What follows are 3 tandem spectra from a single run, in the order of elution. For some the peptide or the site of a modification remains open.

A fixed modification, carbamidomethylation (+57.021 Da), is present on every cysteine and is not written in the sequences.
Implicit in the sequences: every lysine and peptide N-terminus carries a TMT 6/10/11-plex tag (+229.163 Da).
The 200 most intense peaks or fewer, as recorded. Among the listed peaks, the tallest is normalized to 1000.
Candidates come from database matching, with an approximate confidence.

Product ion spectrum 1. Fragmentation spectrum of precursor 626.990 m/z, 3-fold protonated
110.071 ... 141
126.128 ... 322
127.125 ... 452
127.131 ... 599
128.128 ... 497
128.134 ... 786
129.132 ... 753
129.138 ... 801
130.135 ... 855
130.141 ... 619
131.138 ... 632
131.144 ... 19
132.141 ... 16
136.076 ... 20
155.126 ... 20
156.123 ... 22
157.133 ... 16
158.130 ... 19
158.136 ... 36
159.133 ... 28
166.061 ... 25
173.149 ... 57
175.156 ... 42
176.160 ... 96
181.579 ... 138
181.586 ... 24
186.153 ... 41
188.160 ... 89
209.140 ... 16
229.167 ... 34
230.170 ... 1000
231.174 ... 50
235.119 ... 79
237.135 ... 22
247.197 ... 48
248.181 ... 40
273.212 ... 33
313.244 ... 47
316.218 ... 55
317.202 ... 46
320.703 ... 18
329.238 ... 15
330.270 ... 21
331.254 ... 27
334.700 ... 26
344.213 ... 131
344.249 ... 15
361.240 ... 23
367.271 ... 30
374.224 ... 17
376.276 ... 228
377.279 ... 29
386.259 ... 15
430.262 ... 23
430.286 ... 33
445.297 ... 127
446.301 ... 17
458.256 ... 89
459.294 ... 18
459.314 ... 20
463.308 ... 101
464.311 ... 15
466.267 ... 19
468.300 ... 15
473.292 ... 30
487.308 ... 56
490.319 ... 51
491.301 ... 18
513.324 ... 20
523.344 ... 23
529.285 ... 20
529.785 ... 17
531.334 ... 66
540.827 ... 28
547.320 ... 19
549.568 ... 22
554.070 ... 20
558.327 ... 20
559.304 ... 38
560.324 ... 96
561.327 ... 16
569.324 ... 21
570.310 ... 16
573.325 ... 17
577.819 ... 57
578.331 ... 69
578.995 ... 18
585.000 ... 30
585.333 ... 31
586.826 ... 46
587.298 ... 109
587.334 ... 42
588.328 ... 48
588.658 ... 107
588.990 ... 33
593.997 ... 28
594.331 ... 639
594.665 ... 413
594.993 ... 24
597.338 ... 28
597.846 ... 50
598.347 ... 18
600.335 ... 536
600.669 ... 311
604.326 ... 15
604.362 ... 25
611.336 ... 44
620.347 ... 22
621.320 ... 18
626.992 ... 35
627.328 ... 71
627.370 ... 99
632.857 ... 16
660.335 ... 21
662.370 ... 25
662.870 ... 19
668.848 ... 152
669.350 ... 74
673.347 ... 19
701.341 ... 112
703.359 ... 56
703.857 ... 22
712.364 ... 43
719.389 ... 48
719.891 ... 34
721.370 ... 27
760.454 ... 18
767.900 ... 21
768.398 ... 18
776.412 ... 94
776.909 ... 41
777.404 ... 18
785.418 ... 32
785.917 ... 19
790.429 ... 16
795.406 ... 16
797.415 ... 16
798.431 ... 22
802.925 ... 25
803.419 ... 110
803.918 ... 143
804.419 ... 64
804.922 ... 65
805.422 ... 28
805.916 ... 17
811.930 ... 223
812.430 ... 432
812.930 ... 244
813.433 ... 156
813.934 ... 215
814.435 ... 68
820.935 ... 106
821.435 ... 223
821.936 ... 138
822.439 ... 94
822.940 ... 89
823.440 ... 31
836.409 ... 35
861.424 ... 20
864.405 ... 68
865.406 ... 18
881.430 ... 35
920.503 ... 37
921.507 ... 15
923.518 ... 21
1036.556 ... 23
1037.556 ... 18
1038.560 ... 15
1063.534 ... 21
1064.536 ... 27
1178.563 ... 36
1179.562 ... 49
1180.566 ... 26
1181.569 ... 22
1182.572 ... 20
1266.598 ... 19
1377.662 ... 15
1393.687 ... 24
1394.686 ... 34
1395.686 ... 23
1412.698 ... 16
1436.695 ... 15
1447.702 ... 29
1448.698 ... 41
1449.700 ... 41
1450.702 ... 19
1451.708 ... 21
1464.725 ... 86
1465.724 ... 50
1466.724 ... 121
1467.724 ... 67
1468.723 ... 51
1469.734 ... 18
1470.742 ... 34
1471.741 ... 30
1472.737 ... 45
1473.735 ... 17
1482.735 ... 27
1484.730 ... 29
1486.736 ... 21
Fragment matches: 376.276 -> y1 | 344.213 -> b1 | 458.256 -> b2 | 587.298 -> b3 | 701.341 -> b4 | 864.405 -> b5 | 611.336 -> b6²⁺ | 668.848 -> b7²⁺ | 445.297 -> y2-H3PO4 | 560.324 -> y3-H3PO4 | 459.294 -> y4-H3PO4²⁺ | 540.827 -> y5-H3PO4²⁺ | 597.846 -> y6-H3PO4²⁺ | 662.370 -> y7-H3PO4²⁺ | 719.389 -> y8-H3PO4²⁺ | 660.335 -> b7-NH3²⁺ | 703.359 -> b8-H3PO4²⁺ | 316.218 -> a1 | 430.262 -> a2 | 559.304 -> a3 | 673.347 -> a4 | 836.409 -> a5 | 594.331 -> precursor-H3PO4³⁺ | 621.320 -> precursor-NH3³⁺ | 626.992 -> precursor³⁺ | 136.076 -> immonium Y | 230.170 -> whole tag | 126.128 -> tag reporter | 127.125 -> tag reporter | 127.131 -> tag reporter | 128.128 -> tag reporter | 128.134 -> tag reporter | 129.132 -> tag reporter | 129.138 -> tag reporter | 130.135 -> tag reporter | 130.141 -> tag reporter | 131.138 -> tag reporter | 131.144 -> tag reporter | 132.141 -> tag reporter isotope | 231.174 -> whole tag isotope | 377.279 -> y1 isotope | 446.301 -> y2-H3PO4 isotope | 561.327 -> y3-H3PO4 isotope | 594.665 -> precursor-H3PO4³⁺ isotope | 598.347 -> y6-H3PO4²⁺ isotope | 627.328 -> precursor³⁺ isotope | 662.870 -> y7-H3PO4²⁺ isotope | 669.350 -> b7²⁺ isotope | 703.857 -> b8-H3PO4²⁺ isotope | 719.891 -> y8-H3PO4²⁺ isotope | 865.406 -> b5 isotope
Matches:
* NNENYKDS(ph)K | 99%
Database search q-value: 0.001 | Measured neutral mass: 1877.948 Da | Residues whose order the peaks leave open: none

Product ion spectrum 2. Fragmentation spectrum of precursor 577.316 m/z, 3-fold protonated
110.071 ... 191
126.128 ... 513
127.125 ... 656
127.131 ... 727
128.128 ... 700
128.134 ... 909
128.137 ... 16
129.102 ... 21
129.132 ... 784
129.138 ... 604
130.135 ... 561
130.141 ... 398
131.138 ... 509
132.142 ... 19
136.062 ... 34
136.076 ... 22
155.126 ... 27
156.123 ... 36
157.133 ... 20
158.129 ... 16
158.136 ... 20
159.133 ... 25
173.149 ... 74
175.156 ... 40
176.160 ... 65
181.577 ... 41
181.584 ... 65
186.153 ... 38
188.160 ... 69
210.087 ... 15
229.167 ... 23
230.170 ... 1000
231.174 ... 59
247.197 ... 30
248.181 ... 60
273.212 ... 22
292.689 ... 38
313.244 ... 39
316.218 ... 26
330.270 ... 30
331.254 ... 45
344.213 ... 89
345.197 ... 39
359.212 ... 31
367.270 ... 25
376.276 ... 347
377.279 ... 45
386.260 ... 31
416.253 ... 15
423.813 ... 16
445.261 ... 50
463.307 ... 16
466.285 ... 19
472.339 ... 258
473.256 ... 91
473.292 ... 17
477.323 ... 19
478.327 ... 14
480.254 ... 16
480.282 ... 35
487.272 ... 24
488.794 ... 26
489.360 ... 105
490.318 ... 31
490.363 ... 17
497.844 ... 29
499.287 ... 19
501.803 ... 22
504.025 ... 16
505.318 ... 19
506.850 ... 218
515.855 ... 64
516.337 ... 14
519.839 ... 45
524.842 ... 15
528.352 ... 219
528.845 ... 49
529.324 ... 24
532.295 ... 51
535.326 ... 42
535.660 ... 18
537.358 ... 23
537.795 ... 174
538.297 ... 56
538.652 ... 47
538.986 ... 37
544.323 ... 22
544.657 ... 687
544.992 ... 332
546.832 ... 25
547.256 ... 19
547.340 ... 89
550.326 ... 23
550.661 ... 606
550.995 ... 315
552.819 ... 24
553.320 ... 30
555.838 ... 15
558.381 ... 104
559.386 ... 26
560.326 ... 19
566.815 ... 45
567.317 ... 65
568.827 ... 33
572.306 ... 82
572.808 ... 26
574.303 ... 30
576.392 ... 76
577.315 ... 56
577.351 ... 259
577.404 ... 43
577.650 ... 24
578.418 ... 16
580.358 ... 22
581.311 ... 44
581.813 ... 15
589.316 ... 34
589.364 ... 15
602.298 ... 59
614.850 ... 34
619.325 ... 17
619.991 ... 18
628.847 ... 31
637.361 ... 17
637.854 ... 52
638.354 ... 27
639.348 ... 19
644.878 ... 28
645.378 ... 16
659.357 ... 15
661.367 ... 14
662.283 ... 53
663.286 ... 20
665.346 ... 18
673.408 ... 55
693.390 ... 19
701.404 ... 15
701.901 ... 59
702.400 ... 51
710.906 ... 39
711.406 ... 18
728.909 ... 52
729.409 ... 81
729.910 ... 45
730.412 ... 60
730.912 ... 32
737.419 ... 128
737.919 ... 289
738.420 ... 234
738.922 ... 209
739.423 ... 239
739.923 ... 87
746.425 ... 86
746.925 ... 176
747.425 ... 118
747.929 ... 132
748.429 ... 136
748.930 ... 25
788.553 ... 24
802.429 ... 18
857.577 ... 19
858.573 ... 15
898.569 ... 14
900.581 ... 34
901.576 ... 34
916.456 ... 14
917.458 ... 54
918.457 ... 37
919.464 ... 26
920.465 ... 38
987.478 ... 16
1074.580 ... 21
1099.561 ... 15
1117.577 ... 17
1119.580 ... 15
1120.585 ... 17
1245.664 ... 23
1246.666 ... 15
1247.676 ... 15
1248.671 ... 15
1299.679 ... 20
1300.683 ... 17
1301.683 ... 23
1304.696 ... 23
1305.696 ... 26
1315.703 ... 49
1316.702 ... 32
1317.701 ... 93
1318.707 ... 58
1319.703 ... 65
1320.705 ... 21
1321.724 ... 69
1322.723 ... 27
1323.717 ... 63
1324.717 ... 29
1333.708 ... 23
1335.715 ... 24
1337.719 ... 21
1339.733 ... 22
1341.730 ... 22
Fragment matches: 376.276 -> y1 | 489.360 -> y2 | 344.213 -> b1 | 473.256 -> b2 | 602.298 -> b3 | 480.282 -> b4²⁺ | 1074.580 -> b5 | 537.795 -> b5²⁺ | 558.381 -> y3-H3PO4 | 673.408 -> y4-H3PO4 | 580.358 -> y6-H3PO4²⁺ | 644.878 -> y7-H3PO4²⁺ | 572.306 -> b6-H3PO4²⁺ | 628.847 -> b7-H3PO4²⁺ | 316.218 -> a1 | 445.261 -> a2 | 574.303 -> a3 | 544.657 -> precursor-H3PO4³⁺ | 577.315 -> precursor³⁺ | 230.170 -> whole tag | 126.128 -> tag reporter | 127.125 -> tag reporter | 127.131 -> tag reporter | 128.128 -> tag reporter | 128.134 -> tag reporter | 128.137 -> tag reporter | 129.132 -> tag reporter | 129.138 -> tag reporter | 130.135 -> tag reporter | 130.141 -> tag reporter | 131.138 -> tag reporter | 132.142 -> tag reporter isotope | 231.174 -> whole tag isotope | 377.279 -> y1 isotope | 490.363 -> y2 isotope | 538.297 -> b5²⁺ isotope | 544.992 -> precursor-H3PO4³⁺ isotope | 559.386 -> y3-H3PO4 isotope | 572.808 -> b6-H3PO4²⁺ isotope | 577.650 -> precursor³⁺ isotope | 645.378 -> y7-H3PO4²⁺ isotope
Matches:
* NEEKDS(ph)IK | 99%
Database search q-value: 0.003 | Measured neutral mass: 1728.926 Da | Residues whose order the peaks leave open: none

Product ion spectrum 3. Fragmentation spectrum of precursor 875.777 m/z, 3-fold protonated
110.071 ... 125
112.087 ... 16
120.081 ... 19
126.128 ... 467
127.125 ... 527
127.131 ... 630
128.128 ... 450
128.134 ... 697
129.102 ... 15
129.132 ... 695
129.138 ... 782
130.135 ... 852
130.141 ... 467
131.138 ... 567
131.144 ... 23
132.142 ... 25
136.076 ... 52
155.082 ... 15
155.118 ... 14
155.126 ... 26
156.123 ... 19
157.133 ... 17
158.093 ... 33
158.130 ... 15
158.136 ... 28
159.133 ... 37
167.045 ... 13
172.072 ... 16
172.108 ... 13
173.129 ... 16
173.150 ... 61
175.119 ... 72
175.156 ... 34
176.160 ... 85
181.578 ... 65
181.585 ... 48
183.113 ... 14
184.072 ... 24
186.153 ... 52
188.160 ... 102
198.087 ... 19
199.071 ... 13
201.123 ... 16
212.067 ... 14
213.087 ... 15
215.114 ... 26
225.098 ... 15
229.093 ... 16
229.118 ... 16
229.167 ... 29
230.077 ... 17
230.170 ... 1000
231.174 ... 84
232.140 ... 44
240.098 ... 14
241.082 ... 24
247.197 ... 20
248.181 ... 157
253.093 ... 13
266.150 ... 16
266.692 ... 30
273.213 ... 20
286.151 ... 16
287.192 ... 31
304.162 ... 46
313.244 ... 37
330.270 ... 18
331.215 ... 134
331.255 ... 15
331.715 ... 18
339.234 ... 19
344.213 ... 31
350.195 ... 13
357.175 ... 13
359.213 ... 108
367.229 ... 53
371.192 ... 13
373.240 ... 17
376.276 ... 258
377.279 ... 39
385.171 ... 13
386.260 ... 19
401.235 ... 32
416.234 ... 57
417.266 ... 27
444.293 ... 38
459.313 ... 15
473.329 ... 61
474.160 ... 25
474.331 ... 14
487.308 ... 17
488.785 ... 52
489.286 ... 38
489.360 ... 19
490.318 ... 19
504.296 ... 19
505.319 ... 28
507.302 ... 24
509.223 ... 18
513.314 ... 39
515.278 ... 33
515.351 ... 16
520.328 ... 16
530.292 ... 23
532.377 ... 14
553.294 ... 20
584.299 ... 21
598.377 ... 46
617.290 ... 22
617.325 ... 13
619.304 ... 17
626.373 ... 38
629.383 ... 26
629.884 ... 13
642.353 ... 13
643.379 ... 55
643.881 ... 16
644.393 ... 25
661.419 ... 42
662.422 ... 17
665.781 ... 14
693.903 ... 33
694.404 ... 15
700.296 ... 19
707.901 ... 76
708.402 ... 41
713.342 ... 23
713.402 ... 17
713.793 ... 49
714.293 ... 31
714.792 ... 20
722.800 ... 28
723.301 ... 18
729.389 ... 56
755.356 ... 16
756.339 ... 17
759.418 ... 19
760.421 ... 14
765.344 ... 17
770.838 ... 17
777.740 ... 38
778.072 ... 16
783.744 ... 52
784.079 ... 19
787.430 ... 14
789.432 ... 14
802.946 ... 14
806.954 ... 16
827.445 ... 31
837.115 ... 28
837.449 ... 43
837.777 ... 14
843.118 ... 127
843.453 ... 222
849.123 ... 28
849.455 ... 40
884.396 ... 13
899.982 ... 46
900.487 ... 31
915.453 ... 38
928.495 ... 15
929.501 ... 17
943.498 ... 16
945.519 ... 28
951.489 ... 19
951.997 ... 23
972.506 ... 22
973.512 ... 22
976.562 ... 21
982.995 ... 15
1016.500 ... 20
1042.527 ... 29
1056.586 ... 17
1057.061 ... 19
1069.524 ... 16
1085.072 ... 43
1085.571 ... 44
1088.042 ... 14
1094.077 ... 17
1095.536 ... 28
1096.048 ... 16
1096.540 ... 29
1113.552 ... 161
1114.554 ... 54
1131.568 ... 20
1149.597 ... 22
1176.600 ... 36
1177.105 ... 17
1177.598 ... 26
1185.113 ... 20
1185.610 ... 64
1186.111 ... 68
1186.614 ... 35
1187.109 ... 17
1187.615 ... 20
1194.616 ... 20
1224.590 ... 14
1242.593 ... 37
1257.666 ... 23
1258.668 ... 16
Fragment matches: 175.119 -> y1 | 232.140 -> y2 | 444.293 -> y4 | 359.213 -> b1 | 416.234 -> b2 | 626.373 -> b4 | 713.402 -> b5 | 827.445 -> b6 | 928.495 -> b7 | 643.379 -> b8²⁺ | 707.901 -> b9²⁺ | 806.954 -> b11²⁺ | 899.982 -> b13²⁺ | 943.498 -> b14²⁺ | 158.093 -> y1-NH3 | 215.114 -> y2-NH3 | 513.314 -> y5-H3PO4 | 642.353 -> y6-H3PO4 | 729.389 -> y7-H3PO4 | 915.453 -> y9-H3PO4 | 1016.500 -> y10-H3PO4 | 1113.552 -> y11-H3PO4 | 1242.593 -> y12-H3PO4 | 951.489 -> y16-H3PO4²⁺ | 1096.540 -> y18-H2O²⁺ | 1085.072 -> y19-H3PO4²⁺ | 1042.527 -> b16-H3PO4²⁺ | 598.377 -> a4 | 843.118 -> precursor-H3PO4³⁺ | 385.171 -> int. EPTG | 112.087 -> immonium R-NH3 | 230.170 -> whole tag | 126.128 -> tag reporter | 127.125 -> tag reporter | 127.131 -> tag reporter | 128.128 -> tag reporter | 128.134 -> tag reporter | 129.132 -> tag reporter | 129.138 -> tag reporter | 130.135 -> tag reporter | 130.141 -> tag reporter | 131.138 -> tag reporter | 131.144 -> tag reporter | 132.142 -> tag reporter isotope | 231.174 -> whole tag isotope | 643.881 -> b8²⁺ isotope | 708.402 -> b9²⁺ isotope | 843.453 -> precursor-H3PO4³⁺ isotope | 900.487 -> b13²⁺ isotope | 929.501 -> b7 isotope | 951.997 -> y16-H3PO4²⁺ isotope | 1085.571 -> y19-H3PO4²⁺ isotope | 1114.554 -> y11-H3PO4 isotope
Matches:
* EGPISNTKEPTGESES(ph)LVGR | 80%
* EGPISNTKEPTGES(ph)ESLVGR | 20%
Positional isomers that this scan does not fully resolve.
Measured neutral mass: 2624.309 Da

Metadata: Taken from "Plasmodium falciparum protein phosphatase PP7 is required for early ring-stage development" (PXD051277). This one is from Plasmodium falciparum 3D7. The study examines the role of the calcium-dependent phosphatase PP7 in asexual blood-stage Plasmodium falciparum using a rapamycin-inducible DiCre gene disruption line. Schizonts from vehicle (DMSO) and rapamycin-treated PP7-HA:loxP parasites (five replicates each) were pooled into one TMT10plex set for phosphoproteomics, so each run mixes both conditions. Conditions of this sample: strain: 3D7 DiCre PP7-HA:loxP; material: schizonts (saponin-lysed parasite pellet); medium: RPMI 1640 with Albumax II in human erythrocytes; extract: SMOAC phosphopeptide enrichment, basic reversed-phase fractionation; tmt channels: vehicle (DMSO) vs rapamycin-induced PP7 disruption, 5 each; fraction: fraction 4. The peptides come from proteins digested with trypsin. The spectra come from Orbitrap Eclipse, and fragmentation was by HCD.